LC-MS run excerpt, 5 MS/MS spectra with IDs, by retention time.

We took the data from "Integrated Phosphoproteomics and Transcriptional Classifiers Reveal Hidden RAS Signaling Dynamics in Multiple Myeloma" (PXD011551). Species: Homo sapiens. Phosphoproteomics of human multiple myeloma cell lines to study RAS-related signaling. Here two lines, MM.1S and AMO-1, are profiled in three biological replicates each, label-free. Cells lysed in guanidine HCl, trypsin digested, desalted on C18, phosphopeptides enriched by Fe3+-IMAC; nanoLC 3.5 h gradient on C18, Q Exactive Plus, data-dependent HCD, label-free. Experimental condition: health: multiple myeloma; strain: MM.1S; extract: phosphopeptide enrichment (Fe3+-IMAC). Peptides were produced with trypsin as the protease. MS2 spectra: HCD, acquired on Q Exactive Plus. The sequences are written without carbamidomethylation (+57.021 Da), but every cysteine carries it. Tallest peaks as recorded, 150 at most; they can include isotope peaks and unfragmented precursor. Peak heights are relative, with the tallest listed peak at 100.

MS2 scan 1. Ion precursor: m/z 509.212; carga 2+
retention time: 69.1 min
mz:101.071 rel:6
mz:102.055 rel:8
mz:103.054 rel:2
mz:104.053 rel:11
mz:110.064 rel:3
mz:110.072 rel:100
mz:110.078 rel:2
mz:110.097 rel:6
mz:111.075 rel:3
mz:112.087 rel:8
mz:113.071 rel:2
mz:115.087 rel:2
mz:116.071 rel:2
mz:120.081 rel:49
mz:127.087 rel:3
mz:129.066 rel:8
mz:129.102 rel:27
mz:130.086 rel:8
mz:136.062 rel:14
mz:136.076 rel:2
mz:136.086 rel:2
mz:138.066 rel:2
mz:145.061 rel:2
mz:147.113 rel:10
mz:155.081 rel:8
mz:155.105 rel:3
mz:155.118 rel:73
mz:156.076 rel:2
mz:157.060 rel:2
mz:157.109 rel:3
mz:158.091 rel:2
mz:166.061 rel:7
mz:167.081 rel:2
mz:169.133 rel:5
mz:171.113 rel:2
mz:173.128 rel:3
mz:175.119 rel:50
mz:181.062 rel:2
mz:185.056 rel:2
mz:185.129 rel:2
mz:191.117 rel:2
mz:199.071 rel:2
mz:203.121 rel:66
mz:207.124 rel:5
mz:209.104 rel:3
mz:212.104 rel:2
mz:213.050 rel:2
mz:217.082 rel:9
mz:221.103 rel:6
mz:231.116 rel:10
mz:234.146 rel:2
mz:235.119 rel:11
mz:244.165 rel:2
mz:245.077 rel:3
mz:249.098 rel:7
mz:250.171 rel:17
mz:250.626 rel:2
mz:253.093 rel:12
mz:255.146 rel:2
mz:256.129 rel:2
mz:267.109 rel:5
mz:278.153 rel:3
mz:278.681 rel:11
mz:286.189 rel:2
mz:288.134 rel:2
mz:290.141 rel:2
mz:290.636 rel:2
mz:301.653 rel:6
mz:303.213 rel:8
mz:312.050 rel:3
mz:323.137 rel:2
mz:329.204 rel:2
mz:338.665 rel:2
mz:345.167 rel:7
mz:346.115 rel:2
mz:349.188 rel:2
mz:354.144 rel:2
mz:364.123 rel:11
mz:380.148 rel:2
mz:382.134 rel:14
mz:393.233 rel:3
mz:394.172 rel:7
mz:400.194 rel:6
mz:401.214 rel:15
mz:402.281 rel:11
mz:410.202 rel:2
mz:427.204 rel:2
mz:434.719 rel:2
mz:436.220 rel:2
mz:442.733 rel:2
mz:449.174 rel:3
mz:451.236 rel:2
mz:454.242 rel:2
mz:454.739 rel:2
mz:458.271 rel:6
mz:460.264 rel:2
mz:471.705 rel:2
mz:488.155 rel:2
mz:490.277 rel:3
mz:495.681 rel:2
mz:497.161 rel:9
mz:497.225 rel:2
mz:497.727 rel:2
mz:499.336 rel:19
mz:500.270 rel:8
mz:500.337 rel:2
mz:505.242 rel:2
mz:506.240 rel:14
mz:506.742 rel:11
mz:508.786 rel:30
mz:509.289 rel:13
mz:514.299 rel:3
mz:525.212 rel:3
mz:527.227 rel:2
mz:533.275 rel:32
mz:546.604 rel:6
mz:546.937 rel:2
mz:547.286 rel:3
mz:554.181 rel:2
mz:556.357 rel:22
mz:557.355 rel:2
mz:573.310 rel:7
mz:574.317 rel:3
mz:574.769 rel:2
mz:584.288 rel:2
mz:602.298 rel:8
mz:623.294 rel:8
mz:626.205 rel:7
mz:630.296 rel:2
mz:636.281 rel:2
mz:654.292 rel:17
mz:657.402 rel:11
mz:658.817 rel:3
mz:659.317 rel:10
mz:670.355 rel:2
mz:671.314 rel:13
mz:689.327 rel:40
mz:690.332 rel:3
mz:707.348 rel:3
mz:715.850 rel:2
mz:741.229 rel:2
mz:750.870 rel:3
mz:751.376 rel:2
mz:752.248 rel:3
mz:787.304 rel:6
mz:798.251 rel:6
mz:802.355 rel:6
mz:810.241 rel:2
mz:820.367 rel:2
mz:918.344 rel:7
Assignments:
m/z 147.113: y1 +K
m/z 278.153: y2 +M
m/z 349.188: y3 +A
m/z 436.220: y4 +S
m/z 533.275: y5 +P
m/z 787.304: y7 +SS(ph)
m/z 918.344: y8 +M
m/z 231.116: b2 +VM
m/z 129.102: y1-18
m/z 130.086: y1-17
m/z 602.298: y6-98
m/z 301.653: y6-98^2+
m/z 689.327: y7-98
m/z 345.167: y7-98^2+
m/z 820.367: y8-98
m/z 203.121: a2
m/z 256.129: internal-PSA
m/z 104.053: M immonium
m/z 690.332: y7-98 isotope
Putative peptide: VMSS(ph)PSAMK - 0.95

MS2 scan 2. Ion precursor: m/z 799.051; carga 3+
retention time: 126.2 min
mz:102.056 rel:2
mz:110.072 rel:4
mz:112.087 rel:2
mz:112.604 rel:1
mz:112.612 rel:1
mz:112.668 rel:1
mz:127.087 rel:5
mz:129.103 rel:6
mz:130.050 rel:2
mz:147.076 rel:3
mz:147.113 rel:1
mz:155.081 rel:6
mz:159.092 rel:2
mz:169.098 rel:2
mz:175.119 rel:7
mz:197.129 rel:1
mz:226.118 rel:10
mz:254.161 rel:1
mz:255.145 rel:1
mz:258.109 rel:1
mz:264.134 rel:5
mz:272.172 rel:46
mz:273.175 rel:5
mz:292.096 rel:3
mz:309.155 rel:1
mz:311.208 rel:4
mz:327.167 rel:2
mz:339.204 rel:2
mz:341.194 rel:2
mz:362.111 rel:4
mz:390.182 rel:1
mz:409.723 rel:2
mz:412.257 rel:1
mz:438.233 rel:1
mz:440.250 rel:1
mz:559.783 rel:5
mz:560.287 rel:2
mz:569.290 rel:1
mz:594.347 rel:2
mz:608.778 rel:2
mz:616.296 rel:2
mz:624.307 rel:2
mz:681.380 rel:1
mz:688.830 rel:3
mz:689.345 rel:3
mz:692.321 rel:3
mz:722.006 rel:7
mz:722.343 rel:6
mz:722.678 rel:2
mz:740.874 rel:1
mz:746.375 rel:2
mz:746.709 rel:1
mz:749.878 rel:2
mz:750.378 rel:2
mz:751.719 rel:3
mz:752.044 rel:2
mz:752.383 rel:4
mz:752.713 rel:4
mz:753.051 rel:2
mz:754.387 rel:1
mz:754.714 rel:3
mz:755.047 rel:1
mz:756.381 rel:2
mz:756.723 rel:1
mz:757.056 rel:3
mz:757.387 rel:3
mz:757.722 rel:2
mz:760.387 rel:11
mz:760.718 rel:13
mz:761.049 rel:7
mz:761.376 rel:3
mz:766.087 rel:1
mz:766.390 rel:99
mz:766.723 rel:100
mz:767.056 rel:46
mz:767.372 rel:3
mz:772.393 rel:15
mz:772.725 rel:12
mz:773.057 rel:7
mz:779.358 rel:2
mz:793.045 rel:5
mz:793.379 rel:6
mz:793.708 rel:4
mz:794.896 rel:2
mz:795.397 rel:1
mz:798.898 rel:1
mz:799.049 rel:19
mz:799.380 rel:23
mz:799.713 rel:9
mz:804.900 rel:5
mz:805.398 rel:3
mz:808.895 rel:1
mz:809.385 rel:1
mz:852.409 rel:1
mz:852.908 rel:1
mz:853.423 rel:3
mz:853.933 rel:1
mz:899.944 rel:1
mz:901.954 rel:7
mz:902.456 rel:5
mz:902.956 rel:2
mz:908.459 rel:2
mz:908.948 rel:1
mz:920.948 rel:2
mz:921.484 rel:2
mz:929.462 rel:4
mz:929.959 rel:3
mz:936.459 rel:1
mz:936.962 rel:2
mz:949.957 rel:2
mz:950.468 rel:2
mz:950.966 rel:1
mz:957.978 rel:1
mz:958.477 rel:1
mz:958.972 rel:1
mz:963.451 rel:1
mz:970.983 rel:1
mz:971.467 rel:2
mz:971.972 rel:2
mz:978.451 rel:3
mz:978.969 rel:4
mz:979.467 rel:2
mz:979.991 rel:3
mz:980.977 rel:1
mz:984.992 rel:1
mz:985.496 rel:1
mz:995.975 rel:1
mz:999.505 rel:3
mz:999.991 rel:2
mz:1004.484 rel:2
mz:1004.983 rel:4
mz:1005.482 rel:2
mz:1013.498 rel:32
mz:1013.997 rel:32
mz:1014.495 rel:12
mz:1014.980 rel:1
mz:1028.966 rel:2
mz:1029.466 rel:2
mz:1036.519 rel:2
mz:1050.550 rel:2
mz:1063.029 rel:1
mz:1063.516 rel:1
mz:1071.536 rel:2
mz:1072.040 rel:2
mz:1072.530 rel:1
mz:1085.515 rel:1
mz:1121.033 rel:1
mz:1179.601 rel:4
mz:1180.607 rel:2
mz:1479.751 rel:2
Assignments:
m/z 175.119: y1 +R
m/z 272.172: y2 +P
m/z 692.321: y5 +PRS(ph)
m/z 779.358: y6 +S
m/z 390.182: y6^2+
m/z 608.778: y10^2+
m/z 978.451: y16^2+
m/z 1028.966: y17^2+ +T
m/z 1085.515: y18^2+ +L
m/z 1121.033: y19^2+ +A
m/z 155.081: b2 +GP
m/z 226.118: b3 +A
m/z 339.204: b4 +L
m/z 440.250: b5 +T
m/z 1050.550: b10
m/z 1179.601: b11 +E
m/z 808.895: b15^2+
m/z 852.409: b16^2+ +S
m/z 254.161: y2-18
m/z 255.145: y2-17
m/z 341.194: y3-98
m/z 594.347: y5-98
m/z 681.380: y6-98
m/z 409.723: y7-98^2+
m/z 438.233: y8-98^2+
m/z 559.783: y10-98^2+
m/z 624.307: y11-98^2+
m/z 688.830: y12-98^2+
m/z 929.462: y16-98^2+
m/z 979.991: y17-98^2+
m/z 1036.519: y18-98^2+
m/z 1013.498: b19-98^2+
m/z 127.087: a2
m/z 311.208: a4
m/z 412.257: a5
m/z 766.390: parent-98^3+
m/z 793.045: parent-18^3+
m/z 799.049: parent^3+
m/z 169.098: internal-PA
m/z 102.056: E immonium
m/z 110.072: H immonium
m/z 112.087: R-17 immonium
m/z 159.092: W immonium
m/z 273.175: y2 isotope
m/z 560.287: y10-98^2+ isotope
m/z 766.723: parent-98^3+ isotope
m/z 767.056: parent-98^3+ 2nd isotope
m/z 793.379: parent-18^3+ isotope
m/z 793.708: parent-18^3+ 2nd isotope
m/z 799.380: parent^3+ isotope
m/z 799.713: parent^3+ 2nd isotope
m/z 852.908: b16^2+ isotope
m/z 929.959: y16-98^2+ isotope
m/z 1013.997: b19-98^2+ isotope
m/z 1014.495: b19-98^2+ 2nd isotope
m/z 1029.466: y17^2+ isotope
m/z 1180.607: b11 isotope
Putative peptide: GPALTPIRDEEWGGHSPRS(ph)PR - 0.99

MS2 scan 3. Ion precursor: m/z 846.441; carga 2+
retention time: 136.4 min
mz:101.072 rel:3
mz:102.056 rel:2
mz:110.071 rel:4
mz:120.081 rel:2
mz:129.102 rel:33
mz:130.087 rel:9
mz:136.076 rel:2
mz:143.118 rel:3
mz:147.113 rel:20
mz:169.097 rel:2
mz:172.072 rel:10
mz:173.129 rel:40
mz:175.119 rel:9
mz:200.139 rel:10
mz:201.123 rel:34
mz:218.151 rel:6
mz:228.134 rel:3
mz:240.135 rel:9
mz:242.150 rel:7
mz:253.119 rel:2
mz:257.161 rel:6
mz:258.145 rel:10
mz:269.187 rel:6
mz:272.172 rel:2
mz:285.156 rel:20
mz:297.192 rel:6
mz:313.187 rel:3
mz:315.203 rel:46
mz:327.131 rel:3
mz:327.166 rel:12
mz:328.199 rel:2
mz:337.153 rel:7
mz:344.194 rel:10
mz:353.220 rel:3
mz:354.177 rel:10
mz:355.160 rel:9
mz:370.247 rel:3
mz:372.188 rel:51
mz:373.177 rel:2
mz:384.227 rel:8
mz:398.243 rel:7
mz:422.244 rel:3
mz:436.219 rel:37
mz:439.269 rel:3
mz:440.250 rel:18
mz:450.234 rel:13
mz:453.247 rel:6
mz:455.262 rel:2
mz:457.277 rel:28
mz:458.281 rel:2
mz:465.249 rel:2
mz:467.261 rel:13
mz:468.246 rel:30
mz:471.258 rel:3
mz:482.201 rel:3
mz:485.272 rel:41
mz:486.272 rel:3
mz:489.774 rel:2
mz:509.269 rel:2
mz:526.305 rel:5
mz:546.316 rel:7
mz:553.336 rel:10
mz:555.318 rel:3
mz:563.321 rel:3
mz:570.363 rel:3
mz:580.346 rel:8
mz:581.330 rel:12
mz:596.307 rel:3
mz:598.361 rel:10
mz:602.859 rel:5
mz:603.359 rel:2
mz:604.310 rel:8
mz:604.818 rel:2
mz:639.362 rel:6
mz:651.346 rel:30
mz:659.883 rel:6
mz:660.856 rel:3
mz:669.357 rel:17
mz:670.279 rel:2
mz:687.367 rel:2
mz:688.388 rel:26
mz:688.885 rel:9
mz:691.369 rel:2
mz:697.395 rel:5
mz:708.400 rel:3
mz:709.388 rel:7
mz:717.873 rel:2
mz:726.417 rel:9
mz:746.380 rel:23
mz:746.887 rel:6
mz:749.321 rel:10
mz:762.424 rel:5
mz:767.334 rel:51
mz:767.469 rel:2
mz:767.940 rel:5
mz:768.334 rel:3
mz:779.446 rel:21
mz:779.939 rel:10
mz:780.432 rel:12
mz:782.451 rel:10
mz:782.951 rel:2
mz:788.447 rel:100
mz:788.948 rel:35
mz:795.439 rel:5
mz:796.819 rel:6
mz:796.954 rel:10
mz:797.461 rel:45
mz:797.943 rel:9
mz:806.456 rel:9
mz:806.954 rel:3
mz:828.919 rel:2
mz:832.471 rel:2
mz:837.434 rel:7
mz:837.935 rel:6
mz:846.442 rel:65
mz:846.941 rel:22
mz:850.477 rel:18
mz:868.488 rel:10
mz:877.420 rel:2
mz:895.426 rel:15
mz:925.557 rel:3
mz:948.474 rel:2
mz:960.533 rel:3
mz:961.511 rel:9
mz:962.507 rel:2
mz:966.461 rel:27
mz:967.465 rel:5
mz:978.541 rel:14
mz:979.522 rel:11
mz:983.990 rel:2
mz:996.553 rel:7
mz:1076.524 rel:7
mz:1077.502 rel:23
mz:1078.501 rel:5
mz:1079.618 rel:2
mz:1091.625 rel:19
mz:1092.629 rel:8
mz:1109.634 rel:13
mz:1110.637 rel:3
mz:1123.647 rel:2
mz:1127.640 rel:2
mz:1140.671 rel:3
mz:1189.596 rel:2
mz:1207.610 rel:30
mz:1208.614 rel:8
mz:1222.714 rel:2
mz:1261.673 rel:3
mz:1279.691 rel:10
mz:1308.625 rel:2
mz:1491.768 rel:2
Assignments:
m/z 147.113: y1 +K
m/z 218.151: y2 +A
m/z 315.203: y3 +P
m/z 482.201: y4 +S(ph)
m/z 670.279: y6 +TS
m/z 767.334: y7 +P
m/z 895.426: y8 +K
m/z 966.461: y9 +A
m/z 1207.610: y11 +LQ
m/z 604.310: y11^2+
m/z 660.856: y12^2+ +I
m/z 717.873: y13^2+ +N
m/z 1491.768: y14 +G
m/z 746.380: y14^2+
m/z 201.123: b2 +SL
m/z 258.145: b3 +G
m/z 372.188: b4 +N
m/z 485.272: b5 +I
m/z 598.361: b6 +L
m/z 726.417: b7 +Q
m/z 797.461: b8 +A
m/z 925.557: b9 +K
m/z 1123.647: b11 +PT
m/z 129.102: y1-18
m/z 130.087: y1-17
m/z 200.139: y2-18
m/z 297.192: y3-18
m/z 384.227: y4-98
m/z 471.258: y5-98
m/z 669.357: y7-98
m/z 749.321: y7-18
m/z 877.420: y8-18
m/z 868.488: y9-98
m/z 996.553: y10-98
m/z 1076.524: y10-18
m/z 1077.502: y10-17
m/z 1109.634: y11-98
m/z 1189.596: y11-18
m/z 555.318: y11-98^2+
m/z 1222.714: y12-98
m/z 697.395: y14-98^2+
m/z 240.135: b3-18
m/z 354.177: b4-18
m/z 355.160: b4-17
m/z 467.261: b5-18
m/z 468.246: b5-17
m/z 580.346: b6-18
m/z 581.330: b6-17
m/z 708.400: b7-18
m/z 709.388: b7-17
m/z 779.446: b8-18
m/z 780.432: b8-17
m/z 1279.691: b13-98
m/z 173.129: a2
m/z 344.194: a4
m/z 457.277: a5
m/z 570.363: a6
m/z 837.434: parent-18^2+
m/z 846.442: parent^2+
m/z 169.097: internal-PA
m/z 172.072: internal-GN
m/z 228.134: internal-NI
m/z 242.150: internal-LQ
m/z 285.156: internal-LGN
m/z 313.187: internal-LQA
m/z 328.199: internal-QAK
m/z 398.243: internal-LGNI
m/z 101.072: Q immonium
m/z 458.281: a5 isotope
m/z 486.272: b5 isotope
m/z 746.887: y14^2+ isotope
m/z 768.334: y7 isotope
m/z 837.935: parent-18^2+ isotope
m/z 846.941: parent^2+ isotope
m/z 967.465: y9 isotope
m/z 1078.501: y10-17 isotope
m/z 1110.637: y11-98 isotope
m/z 1208.614: y11 isotope
Putative peptide: SLGNILQAKPTSS(ph)PAK - 0.98

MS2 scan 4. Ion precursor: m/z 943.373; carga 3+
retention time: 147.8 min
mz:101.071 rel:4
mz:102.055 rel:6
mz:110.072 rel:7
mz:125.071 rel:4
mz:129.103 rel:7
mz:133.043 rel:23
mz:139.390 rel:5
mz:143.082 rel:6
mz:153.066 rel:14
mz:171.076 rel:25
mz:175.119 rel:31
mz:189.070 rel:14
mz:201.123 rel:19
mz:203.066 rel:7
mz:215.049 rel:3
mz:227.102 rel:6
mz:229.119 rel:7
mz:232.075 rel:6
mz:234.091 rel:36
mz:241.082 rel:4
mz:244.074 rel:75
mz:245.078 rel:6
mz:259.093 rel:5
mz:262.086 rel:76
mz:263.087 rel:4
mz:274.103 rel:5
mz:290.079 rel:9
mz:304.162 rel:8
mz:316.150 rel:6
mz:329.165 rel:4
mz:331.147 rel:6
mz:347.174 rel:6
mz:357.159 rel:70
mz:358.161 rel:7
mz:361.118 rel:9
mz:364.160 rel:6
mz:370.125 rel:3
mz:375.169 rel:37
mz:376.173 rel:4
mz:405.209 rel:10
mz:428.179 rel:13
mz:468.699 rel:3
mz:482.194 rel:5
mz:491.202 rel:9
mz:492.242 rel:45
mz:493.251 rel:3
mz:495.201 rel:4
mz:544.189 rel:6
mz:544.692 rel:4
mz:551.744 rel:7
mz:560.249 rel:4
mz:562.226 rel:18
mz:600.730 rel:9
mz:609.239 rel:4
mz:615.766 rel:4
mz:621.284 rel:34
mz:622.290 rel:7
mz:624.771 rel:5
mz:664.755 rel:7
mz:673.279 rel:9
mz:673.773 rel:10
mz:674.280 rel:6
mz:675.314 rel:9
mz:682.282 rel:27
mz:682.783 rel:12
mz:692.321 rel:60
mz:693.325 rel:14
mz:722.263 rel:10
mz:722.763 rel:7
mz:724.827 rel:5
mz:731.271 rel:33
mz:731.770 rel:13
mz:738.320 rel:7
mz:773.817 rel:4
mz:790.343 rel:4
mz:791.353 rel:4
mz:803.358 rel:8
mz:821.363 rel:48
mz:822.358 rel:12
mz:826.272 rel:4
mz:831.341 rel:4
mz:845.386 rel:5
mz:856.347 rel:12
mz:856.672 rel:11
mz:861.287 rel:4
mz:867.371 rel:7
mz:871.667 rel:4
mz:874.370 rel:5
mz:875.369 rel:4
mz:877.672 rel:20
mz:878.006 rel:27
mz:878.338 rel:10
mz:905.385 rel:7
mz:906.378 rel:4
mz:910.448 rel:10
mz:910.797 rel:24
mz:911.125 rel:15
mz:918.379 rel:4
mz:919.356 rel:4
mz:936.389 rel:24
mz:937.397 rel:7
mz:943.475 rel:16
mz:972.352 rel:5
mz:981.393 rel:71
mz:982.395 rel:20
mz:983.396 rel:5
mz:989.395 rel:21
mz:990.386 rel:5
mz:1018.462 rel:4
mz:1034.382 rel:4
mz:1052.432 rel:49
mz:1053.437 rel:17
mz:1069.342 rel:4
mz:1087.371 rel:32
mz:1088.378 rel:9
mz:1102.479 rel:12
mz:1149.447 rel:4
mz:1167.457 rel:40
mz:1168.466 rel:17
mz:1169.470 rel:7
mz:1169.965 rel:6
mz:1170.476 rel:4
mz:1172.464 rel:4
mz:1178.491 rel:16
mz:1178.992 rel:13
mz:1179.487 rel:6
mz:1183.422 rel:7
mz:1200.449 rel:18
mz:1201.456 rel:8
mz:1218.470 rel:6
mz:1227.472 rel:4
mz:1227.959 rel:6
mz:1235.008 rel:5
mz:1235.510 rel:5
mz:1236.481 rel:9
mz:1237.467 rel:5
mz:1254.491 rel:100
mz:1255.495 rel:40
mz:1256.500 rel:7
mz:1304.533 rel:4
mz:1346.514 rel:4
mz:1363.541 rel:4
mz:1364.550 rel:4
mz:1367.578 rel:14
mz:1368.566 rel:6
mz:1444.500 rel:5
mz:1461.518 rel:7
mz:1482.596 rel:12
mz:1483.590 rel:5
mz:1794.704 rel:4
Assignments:
m/z 175.119: y1 +R
m/z 304.162: y2 +E
m/z 405.209: y3 +T
m/z 492.242: y4 +S
m/z 621.284: y5 +E
m/z 692.321: y6 +A
m/z 821.363: y7 +E
m/z 981.393: y8 +C
m/z 491.202: y8^2+
m/z 1052.432: y9 +A
m/z 1167.457: y10 +D
m/z 1254.491: y11 +S
m/z 1367.578: y12 +I
m/z 1482.596: y13 +D
m/z 1227.472: y21^2+
m/z 856.347: y22^3+ +L
m/z 262.086: b2 +CT
m/z 375.169: b3 +L
m/z 738.320: b6 +PEH
m/z 867.371: b7 +E
m/z 1346.514: b11
m/z 731.271: b12^2+ +D
m/z 803.358: y7-18
m/z 482.194: y8-18^2+
m/z 1149.447: y10-18
m/z 1236.481: y11-18
m/z 1237.467: y11-17
m/z 1178.491: y21-98^2+
m/z 244.074: b2-18
m/z 357.159: b3-18
m/z 936.389: b8-98
m/z 468.699: b8-98^2+
m/z 1200.449: b10-18
m/z 624.771: b11-98^2+
m/z 664.755: b11-18^2+
m/z 1444.500: b12-17
m/z 682.282: b12-98^2+
m/z 722.263: b12-18^2+
m/z 133.043: a1
m/z 234.091: a2
m/z 347.174: a3
m/z 201.123: internal-IS
m/z 203.066: internal-SD
m/z 227.102: internal-PE
m/z 229.119: internal-DI
m/z 232.075: internal-AC
m/z 274.103: internal-SDA
m/z 290.079: internal-CE
m/z 316.150: internal-DIS
m/z 361.118: internal-ACE
m/z 364.160: internal-PEH
m/z 428.179: internal-PSQD
m/z 101.071: Q immonium
m/z 102.055: E immonium
m/z 110.072: H immonium
m/z 245.078: b2-18 isotope
m/z 263.087: b2 isotope
m/z 358.161: b3-18 isotope
m/z 376.173: b3 isotope
m/z 622.290: y5 isotope
m/z 682.783: b12-98^2+ isotope
m/z 693.325: y6 isotope
m/z 722.763: b12-18^2+ isotope
m/z 731.770: b12^2+ isotope
m/z 937.397: b8-98 isotope
m/z 982.395: y8 isotope
m/z 983.396: y8 2nd isotope
m/z 1053.437: y9 isotope
m/z 1168.466: y10 isotope
m/z 1169.470: y10 2nd isotope
m/z 1170.476: y10 3rd isotope
m/z 1178.992: y21-98^2+ isotope
m/z 1179.487: y21-98^2+ 2nd isotope
m/z 1201.456: b10-18 isotope
m/z 1255.495: y11 isotope
m/z 1256.500: y11 2nd isotope
m/z 1483.590: y13 isotope
Putative peptide: CTLPEHES(ph)PSQDISDACEAESTER - 0.99

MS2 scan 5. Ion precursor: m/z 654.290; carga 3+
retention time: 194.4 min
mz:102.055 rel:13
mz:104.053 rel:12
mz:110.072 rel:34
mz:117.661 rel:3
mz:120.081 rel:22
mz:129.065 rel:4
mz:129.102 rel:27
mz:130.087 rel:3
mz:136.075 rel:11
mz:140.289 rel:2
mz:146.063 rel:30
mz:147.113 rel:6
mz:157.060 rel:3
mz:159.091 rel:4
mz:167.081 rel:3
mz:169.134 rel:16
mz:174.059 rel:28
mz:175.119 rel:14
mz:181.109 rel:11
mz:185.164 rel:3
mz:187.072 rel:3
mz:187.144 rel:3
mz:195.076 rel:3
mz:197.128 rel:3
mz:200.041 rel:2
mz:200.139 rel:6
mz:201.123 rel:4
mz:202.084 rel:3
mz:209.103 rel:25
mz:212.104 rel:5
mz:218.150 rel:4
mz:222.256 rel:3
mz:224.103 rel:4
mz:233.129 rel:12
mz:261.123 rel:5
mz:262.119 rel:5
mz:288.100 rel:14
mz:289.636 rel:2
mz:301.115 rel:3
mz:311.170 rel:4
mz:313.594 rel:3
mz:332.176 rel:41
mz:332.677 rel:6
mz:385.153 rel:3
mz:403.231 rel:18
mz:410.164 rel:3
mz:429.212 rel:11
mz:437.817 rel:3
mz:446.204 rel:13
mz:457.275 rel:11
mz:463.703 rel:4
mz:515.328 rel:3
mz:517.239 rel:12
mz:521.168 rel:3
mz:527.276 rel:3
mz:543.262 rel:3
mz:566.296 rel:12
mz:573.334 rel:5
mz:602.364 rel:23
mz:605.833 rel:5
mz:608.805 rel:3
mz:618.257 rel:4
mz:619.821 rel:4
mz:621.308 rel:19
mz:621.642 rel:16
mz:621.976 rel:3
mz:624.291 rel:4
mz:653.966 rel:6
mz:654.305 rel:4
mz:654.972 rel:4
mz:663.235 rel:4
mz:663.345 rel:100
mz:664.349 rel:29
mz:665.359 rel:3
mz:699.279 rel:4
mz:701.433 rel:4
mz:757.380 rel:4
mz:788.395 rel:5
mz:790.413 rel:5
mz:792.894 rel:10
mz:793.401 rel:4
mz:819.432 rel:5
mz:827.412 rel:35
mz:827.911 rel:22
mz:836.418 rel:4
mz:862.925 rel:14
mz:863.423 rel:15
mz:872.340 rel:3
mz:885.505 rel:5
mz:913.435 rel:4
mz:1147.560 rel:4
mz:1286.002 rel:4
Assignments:
m/z 147.113: y1 +K
m/z 218.150: y2 +A
m/z 403.231: y4 +AN
m/z 566.296: y5 +Y
m/z 663.345: y6 +P
m/z 332.176: y6^2+
m/z 819.432: y8 +GV
m/z 1147.560: y12
m/z 174.059: b1 +(ac)-M
m/z 288.100: b2 +N
m/z 385.153: b3 +P
m/z 129.102: y1-18
m/z 130.087: y1-17
m/z 200.139: y2-18
m/z 201.123: y2-17
m/z 608.805: y13-98^2+
m/z 788.395: y16-98^2+
m/z 146.063: a1
m/z 311.170: internal-NPV
m/z 446.204: internal-PYAN
m/z 517.239: internal-PYANA
m/z 104.053: M immonium
m/z 136.075: Y immonium
m/z 332.677: y6^2+ isotope
m/z 664.349: y6 isotope
Putative peptide: (ac)-MNPVYS(ph)PGSSGVPYANAK - 0.85 / (ac)-MNPVYSPGSS(ph)GVPYANAK - 0.05 / (ac)-MNPVYSPGS(ph)SGVPYANAK - 0.05
These differ only in where the modification sits.